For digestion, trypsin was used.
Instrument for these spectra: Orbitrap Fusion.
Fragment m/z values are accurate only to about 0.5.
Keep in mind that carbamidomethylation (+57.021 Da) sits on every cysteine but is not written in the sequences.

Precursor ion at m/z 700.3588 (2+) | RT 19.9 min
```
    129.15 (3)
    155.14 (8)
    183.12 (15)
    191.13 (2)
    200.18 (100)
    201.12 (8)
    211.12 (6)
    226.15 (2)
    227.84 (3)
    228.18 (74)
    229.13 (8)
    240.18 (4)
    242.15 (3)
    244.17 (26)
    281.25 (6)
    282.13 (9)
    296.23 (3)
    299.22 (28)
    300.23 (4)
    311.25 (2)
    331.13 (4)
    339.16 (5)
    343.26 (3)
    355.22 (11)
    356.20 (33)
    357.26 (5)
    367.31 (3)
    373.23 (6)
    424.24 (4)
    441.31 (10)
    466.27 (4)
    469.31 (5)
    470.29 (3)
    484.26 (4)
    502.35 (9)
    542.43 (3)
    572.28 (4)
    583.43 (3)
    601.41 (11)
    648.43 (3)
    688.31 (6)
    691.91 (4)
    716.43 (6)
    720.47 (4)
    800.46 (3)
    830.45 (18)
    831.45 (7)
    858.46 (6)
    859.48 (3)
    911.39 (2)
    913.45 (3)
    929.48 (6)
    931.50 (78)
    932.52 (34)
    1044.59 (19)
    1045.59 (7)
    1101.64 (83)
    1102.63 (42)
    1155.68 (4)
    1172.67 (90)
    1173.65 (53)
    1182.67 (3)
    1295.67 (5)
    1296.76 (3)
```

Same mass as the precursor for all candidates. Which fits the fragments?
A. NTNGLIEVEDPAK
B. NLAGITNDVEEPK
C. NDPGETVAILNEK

Which one? B, NLAGITNDVEEPK. Compare the matched b and y ions: 1 for A, 15 for B and 0 for C.

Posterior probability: 0.99
Fragment matches: [(200.18, "a2"), (1172.67, "y11"), (1101.64, "y10"), (931.50, "y8"), (228.18, "b2"), (1173.65, "y11 isotope"), (1102.63, "y10 isotope"), (932.52, "y8 isotope"), (356.20, "b4"), (299.22, "b3"), (244.17, "y2"), (1044.59, "y9"), (830.45, "y7"), (355.22, "y3-H2O"), (601.41, "y5"), (441.31, "a5"), (282.13, "b3-NH3"), (502.35, "y4"), (1045.59, "y9 isotope"), (831.45, "y7 isotope"), (211.12, "b2-NH3"), (716.43, "y6"), (373.23, "y3"), (281.25, "b3-H2O"), (469.31, "b5"), (357.26, "b4 isotope"), (339.16, "b4-NH3"), (484.26, "y4-H2O"), (1155.68, "y11-NH3"), (466.27, "y8++"), (129.15, "y1-H2O"), (913.45, "y8-H2O"), (583.43, "y5-H2O"), (226.15, "y2-H2O")]